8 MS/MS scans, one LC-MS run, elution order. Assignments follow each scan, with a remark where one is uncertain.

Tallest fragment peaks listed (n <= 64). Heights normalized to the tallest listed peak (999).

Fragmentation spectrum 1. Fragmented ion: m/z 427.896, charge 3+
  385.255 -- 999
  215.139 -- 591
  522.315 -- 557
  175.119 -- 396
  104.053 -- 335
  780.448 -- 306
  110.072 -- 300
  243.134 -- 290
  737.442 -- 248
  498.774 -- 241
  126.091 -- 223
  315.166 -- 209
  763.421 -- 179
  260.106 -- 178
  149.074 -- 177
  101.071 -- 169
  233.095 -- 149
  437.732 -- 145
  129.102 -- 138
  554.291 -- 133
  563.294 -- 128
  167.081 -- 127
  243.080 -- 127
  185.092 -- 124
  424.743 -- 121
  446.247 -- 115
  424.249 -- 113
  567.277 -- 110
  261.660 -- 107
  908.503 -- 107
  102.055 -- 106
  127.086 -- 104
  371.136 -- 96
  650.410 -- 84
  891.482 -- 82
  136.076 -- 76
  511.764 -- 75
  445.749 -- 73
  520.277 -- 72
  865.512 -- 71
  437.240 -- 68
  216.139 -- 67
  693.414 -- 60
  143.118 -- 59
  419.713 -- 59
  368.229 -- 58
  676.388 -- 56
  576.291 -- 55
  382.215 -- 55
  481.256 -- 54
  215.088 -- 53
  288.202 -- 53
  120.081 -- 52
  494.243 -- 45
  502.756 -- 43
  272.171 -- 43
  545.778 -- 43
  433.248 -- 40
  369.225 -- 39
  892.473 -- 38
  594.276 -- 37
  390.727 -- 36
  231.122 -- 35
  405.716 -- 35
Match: IEMQSK(+43.01)HPIR 0.90
Share of listed intensity explained: 58%; Precursor neutral mass: 1280.666 Da
Explained peaks:
ion	m/z
y1	175.119
y2	288.202
y3	385.255
y4	522.315
y4 2+	261.660
y5	693.414
y6	780.448
y6 2+	390.727
y7	908.503
y8 2+	520.277
b2	243.134
y3-NH3	368.229
y5-NH3	676.388
y6-NH3	763.421
y6-NH3 2+	382.215
y7-NH3	891.482
y7-H2O 2+	445.749
y7-NH3 2+	446.247
y8-NH3 2+	511.764
a2	215.139
int MQ	260.106
Q immonium	101.071
E immonium	102.055
M immonium	104.053
H immonium	110.072

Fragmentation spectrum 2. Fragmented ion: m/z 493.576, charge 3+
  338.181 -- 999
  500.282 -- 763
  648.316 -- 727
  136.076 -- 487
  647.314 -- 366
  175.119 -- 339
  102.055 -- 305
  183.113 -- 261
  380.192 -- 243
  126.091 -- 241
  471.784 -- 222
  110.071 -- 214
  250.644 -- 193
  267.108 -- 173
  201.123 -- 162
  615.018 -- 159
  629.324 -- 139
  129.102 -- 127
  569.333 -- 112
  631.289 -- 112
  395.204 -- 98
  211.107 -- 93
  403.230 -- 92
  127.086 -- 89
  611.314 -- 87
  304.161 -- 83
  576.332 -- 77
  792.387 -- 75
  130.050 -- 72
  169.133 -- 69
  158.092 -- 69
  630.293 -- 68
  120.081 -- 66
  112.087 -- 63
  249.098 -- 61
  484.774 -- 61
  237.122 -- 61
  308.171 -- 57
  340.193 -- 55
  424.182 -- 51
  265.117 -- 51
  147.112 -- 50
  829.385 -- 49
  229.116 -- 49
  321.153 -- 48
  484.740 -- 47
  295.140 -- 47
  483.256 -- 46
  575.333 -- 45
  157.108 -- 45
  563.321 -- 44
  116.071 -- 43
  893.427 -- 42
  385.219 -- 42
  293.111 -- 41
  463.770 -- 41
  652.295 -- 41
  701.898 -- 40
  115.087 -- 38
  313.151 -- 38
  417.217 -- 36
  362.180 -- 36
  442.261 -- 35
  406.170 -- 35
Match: EVEGK(+42.01)TYEPVER via the M+1 peak 0.90
Share of listed intensity explained: 39%; Precursor neutral mass: 1477.706 Da (M+1 peak)
Explained peaks:
ion	m/z
y1	175.119
y2	304.161
y3	403.230
y4	500.282
y4 2+	250.644
y5	629.324
y6	792.387
y7	893.427
b2	229.116
y1-H2O	157.108
y1-NH3	158.092
y3-H2O	385.219
y4-NH3	483.256
y5-H2O	611.314
b2-H2O	211.107
a1	102.055
a2	201.123
R-NH3 immonium	112.087
K(ac)-NH3 immonium	126.091
Y immonium	136.076

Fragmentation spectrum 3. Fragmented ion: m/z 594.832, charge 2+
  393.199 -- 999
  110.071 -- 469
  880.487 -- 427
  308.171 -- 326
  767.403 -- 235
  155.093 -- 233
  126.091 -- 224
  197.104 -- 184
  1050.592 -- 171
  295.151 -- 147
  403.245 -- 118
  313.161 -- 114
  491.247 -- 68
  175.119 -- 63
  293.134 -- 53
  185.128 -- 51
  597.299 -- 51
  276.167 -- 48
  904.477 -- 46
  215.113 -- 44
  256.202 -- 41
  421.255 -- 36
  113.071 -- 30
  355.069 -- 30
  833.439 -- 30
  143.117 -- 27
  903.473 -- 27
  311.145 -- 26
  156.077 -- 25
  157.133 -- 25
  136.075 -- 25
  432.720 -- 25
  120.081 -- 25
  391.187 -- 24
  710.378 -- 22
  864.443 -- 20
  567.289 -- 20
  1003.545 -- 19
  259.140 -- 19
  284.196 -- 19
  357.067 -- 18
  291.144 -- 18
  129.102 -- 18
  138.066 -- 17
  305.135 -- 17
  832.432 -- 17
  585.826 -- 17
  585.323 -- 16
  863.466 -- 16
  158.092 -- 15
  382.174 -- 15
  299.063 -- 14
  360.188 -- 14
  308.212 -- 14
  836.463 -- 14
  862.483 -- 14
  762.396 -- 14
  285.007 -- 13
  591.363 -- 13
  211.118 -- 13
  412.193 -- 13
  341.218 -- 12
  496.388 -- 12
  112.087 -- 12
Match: HK(+42.01)IGLGYTTR via the M+1 peak 0.99
Share of listed intensity explained: 50%; Precursor neutral mass: 1187.649 Da (M+1 peak)
Explained peaks:
ion	m/z
y1	175.119
y2	276.167
y5	597.299
y6	710.378
y7	767.403
y8	880.487
y9	1050.592
b2	308.171
b3	421.255
b5	591.363
y1-NH3	158.092
y2-NH3	259.140
y3-NH3	360.188
y8-H2O	862.483
y8-NH3	863.466
b2-NH3	291.144
b3-H2O	403.245
p-H2O 2+	585.323
int K(+42.01)I-CO	256.202
int K(+42.01)I	284.196
int K(+42.01)IG	341.218
H immonium	110.071
R-NH3 immonium	112.087
K(ac)-NH3 immonium	126.091
Y immonium	136.075
K(ac) immonium	143.117
p-H2O 2+ iso1	585.826

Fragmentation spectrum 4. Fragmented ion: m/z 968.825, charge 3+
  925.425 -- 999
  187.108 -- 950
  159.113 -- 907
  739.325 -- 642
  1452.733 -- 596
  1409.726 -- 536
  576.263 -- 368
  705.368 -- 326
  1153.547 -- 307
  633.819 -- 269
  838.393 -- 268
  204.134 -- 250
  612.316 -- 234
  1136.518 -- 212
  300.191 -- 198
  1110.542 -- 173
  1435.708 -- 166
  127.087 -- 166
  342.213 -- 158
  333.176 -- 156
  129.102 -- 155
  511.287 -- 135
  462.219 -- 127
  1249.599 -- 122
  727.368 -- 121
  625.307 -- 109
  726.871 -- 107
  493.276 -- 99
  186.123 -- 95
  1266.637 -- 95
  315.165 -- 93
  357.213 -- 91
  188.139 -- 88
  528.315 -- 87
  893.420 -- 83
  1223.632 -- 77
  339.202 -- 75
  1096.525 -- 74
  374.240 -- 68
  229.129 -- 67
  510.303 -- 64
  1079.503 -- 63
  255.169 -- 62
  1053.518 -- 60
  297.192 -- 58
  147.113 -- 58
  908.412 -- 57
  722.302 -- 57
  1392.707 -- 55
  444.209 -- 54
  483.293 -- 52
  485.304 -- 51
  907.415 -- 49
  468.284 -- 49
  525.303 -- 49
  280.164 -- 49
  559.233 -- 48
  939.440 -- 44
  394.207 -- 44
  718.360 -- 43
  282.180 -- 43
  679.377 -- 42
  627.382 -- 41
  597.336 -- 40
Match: KWGAPTITNDGVSIAKEIELEDPYEK via the M+1 peak 0.35; or MPERGPSTQTPQTSQSSHIVRTPPAGR via the M+1 peak 0.10; or KWGAPTITN(+0.98)DGVSIAKEIELEDPYEK 0.05
Precursor neutral mass: 2903.453 Da (M+1 peak)
Explained peaks (best match):
ion	m/z
y1	147.113
y7	893.420
y11	1392.707
y23 2+	1266.637
y1-H2O	129.102
b12-NH3 2+	612.316

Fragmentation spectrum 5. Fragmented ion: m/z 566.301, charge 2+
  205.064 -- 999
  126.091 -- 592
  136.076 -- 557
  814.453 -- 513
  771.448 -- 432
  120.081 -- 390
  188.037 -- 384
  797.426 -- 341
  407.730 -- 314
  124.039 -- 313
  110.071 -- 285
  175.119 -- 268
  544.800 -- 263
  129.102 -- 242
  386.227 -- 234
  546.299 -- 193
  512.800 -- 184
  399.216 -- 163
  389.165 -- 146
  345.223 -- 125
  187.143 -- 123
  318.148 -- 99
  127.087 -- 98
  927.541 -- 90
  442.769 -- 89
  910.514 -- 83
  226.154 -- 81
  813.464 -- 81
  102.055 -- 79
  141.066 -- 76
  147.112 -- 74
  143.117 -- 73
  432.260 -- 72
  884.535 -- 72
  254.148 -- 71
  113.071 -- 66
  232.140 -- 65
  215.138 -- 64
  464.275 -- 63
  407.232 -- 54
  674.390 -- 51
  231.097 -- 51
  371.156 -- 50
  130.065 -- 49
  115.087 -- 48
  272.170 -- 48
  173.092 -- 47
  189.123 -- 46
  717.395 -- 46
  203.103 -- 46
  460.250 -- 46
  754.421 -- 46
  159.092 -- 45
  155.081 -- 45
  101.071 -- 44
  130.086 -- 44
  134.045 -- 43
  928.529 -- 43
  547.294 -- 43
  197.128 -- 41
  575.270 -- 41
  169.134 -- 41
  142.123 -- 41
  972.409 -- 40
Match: GM(+15.99)LPK(+43.01)NSLGR 0.90
Share of listed intensity explained: 37%; Precursor neutral mass: 1130.587 Da
Explained peaks:
ion	m/z
y1	175.119
y2	232.140
y3	345.223
y4	432.260
y5	546.299
y6	717.395
y7	814.453
y7 2+	407.730
y8	927.541
y8 2+	464.275
b2	205.064
b3	318.148
y7-NH3	797.426
y7-NH3 2+	399.216
y8-NH3	910.514
b2-CH4SO	141.066
b3-CH4SO	254.148

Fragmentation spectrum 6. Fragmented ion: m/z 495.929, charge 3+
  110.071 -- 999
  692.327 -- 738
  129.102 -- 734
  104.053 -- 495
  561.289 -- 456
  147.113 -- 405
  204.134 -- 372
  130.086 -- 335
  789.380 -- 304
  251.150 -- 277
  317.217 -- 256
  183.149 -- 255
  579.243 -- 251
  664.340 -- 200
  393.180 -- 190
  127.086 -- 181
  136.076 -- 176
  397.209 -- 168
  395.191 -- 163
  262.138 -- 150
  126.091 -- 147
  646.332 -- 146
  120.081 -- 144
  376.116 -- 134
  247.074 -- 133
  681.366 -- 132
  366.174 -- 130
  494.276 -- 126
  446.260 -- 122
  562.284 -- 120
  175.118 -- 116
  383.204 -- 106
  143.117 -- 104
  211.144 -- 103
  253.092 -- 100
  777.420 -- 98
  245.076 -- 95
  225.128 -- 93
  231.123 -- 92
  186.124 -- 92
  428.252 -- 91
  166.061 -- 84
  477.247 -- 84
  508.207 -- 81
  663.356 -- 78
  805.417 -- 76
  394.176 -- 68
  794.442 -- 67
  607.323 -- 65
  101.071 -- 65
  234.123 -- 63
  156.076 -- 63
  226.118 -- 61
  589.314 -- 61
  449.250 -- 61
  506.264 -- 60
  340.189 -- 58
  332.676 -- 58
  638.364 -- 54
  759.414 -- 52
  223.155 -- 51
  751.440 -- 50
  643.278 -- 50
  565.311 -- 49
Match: LHTK(+43.01)TGLMDELGK 0.90
Share of listed intensity explained: 59%; Precursor neutral mass: 1484.765 Da
Explained peaks:
ion	m/z
y1	147.113
y2	204.134
y3	317.217
y4	446.260
y5	561.289
y6	692.327
y7	805.417
b2	251.150
b6	681.366
y1-H2O	129.102
y1-NH3	130.086
y2-H2O	186.124
y4-H2O	428.252
b5-NH3	607.323
b6-H2O	663.356
b6-NH3	664.340
b6-NH3 2+	332.676
b7-NH3	777.420
a2	223.155
int DE	245.076
int MD	247.074
int MDE	376.116
M immonium	104.053
H immonium	110.071

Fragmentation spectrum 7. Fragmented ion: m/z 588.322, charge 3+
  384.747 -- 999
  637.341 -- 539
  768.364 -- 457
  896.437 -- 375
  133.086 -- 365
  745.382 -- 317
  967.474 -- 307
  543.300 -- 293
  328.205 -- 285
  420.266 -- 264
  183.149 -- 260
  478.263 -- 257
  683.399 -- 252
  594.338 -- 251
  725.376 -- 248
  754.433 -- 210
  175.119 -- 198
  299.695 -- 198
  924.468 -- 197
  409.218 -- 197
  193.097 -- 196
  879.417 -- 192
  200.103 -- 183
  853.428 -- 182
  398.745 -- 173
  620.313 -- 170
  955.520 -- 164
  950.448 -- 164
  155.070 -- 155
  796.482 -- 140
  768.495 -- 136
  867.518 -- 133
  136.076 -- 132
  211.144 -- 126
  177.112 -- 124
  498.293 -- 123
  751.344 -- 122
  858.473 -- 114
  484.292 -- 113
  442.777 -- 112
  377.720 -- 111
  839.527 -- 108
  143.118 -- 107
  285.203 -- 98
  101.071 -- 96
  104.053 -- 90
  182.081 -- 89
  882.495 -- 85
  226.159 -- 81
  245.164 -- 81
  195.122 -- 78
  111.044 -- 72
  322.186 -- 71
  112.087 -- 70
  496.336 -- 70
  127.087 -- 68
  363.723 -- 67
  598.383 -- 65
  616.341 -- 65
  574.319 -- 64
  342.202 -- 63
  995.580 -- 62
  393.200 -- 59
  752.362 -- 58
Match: RKPPFGIAQMGK(+43.01)SFR 0.90
Share of listed intensity explained: 32%; Precursor neutral mass: 1761.944 Da
Explained peaks:
ion	m/z
y1	175.119
y2	322.186
y3	409.218
y5	637.341
y7	896.437
y8	967.474
b2	285.203
b6	683.399
b6 2+	342.202
b7	796.482
b7 2+	398.745
b8	867.518
b9	995.580
b9 2+	498.293
y5-NH3	620.313
y7-NH3	879.417
y8-NH3	950.448
a8	839.527
Q immonium	101.071
M immonium	104.053
R-NH3 immonium	112.087

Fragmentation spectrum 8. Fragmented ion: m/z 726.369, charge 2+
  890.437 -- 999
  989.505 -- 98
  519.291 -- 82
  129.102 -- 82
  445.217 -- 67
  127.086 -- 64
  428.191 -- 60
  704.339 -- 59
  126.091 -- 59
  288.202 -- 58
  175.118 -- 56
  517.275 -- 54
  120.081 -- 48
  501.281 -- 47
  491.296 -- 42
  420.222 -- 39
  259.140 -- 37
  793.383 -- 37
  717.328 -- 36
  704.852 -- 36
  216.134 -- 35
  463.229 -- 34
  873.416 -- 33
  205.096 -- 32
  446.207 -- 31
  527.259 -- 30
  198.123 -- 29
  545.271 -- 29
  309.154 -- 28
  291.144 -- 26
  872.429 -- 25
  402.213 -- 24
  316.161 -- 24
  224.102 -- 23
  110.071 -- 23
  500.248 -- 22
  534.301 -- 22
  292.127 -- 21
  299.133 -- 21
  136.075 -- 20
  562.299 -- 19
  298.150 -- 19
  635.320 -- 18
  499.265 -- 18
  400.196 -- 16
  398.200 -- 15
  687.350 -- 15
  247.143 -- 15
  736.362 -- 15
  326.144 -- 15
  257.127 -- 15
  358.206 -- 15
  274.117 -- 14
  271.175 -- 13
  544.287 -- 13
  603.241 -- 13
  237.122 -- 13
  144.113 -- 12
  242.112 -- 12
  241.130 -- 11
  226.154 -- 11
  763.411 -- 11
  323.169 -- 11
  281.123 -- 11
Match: FGSK(+42.01)VPGTSMEIR via the M+1 peak 0.90
Share of listed intensity explained: 53%; Precursor neutral mass: 1450.723 Da (M+1 peak)
Explained peaks:
ion	m/z
y1	175.118
y2	288.202
y5	635.320
y6	736.362
y7	793.383
y8	890.437
y9	989.505
b2	205.096
b3	292.127
y2-NH3	271.175
y8-H2O	872.429
y8-NH3	873.416
b3-H2O	274.117
int PGTSME	603.241
F immonium	120.081
K(ac)-NH3 immonium	126.091

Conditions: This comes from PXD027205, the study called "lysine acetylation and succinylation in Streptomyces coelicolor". Taxonomy: Streptomyces coelicolor. The study maps lysine acetylation and succinylation in Streptomyces coelicolor and tests how deleting the sirtuin-type deacylases CobB1 and CobB2 changes them. Wild type was profiled for the acetylome, and wild type, ∆SccobB1 and ∆SccobB2 were quantified in three biological replicates after antibody enrichment of acetylated or succinylated peptides. Recorded for this sample: strain: M145; material: mycelium cells; medium: TSB with 50 mM glucose; time: log phase, 2 days. The proteins were cleaved with trypsin. The spectra come from Q Exactive HF-X, and fragmentation was by HCD.